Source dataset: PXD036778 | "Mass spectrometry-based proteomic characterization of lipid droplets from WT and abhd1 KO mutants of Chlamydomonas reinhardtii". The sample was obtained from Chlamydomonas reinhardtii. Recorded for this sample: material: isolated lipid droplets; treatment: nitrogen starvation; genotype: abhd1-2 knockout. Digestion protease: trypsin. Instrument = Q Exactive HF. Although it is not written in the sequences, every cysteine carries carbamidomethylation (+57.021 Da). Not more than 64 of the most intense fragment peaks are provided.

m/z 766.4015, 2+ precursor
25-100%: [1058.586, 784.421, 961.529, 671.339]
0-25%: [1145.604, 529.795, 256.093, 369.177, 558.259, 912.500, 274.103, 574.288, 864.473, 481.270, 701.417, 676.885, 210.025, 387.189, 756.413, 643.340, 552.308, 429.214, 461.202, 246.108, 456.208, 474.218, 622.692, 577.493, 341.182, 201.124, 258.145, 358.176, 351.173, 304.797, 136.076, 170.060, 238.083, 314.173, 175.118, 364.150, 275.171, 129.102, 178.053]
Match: (+27.99)-SASLSPPYAELIQK (prob. 60%) / SAS(+27.99)LSPPYAELIQK (prob. 15%) / S(+27.99)ASLSPPYAELIQK (prob. 10%)
The fragments leave the site open.
Taxon: Chlamydomonas reinhardtii
Annotated peaks (best match):
ion	m/z
y2	275.171
y6	701.417
y7	864.473
y8	961.529
y8^2+	481.270
y9	1058.586
y9^2+	529.795
b3	274.103
b4	387.189
b5	474.218
y1-H2O	129.102
y2-NH3	258.145
b3-H2O	256.093
b4-H2O	369.177
b5-H2O	456.208
a3	246.108
internal SL	201.124
internal AEL	314.173
internal PPY	358.176
internal YAE	364.150
internal PPYA	429.214
internal PYAE	461.202
internal PYAEL	574.288
internal PPYAEL	671.339
immonium Y	136.076